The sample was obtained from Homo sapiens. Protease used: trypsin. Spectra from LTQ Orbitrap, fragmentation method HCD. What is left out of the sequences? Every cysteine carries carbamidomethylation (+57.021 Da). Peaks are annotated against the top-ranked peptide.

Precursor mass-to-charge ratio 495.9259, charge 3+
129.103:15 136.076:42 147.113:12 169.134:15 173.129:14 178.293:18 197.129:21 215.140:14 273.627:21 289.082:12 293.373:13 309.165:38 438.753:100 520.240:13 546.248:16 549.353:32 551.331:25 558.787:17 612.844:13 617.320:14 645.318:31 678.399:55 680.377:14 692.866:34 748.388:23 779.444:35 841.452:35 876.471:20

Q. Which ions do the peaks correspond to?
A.
129.103 y1-H2O
136.076 Imm-Y
147.113 y1
273.627 b4^2
520.240 int QVYE
546.248 b4
549.353 y4
612.844 y9^2
617.320 a5
645.318 b5
678.399 y5
692.866 y10^2
841.452 y6

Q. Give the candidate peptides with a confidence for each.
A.
1. TCRQVYEFRVK: 0.99

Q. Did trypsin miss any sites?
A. n = 2; after R3 and R9.